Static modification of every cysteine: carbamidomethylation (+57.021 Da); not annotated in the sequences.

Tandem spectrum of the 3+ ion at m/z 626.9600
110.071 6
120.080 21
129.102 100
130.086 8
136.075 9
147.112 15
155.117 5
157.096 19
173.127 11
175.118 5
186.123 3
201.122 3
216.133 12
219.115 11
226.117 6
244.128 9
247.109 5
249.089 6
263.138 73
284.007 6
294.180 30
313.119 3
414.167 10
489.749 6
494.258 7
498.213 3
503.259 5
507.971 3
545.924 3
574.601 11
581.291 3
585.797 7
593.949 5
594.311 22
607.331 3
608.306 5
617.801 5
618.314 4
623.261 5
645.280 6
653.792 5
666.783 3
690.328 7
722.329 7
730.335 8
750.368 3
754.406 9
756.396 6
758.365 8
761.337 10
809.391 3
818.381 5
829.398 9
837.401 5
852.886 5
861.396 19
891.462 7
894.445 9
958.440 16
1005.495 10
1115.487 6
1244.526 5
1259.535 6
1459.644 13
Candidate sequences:
1. GVSLTNHHFYDESKPF as its M+1 isotope - 90%
Modified residues: none
Chemical formula: C86H120N22O26
Monoisotopic mass: 1876.8744 Da
Intensity explained: 51%
Species: Homo sapiens
Precursor neutral mass: 1877.858 Da (M+1 peak)
Residues whose order the peaks leave open: G1-V2, T5-N6, H7-Y10, D11-K14, P15-F16
Peaks accounted for: 110.07 = H immonium; 120.08 = F immonium; 129.10 = a2; 136.08 = Y immonium; 157.10 = b2; 173.13 = int. SL-CO; 201.12 = int. SL; 216.13 = a3; 226.12 = b3-H2O; 244.13 = b3; 263.14 = y2; 574.60 = y14³⁺; 645.28 = y10-NH3²⁺; 653.79 = y10²⁺; 722.33 = y6; 761.34 = y12²⁺; 829.40 = b8-NH3; 852.89 = y14-NH3²⁺; 861.40 = y14²⁺

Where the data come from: Origin (species): Homo sapiens. The fragmentation method was HCD.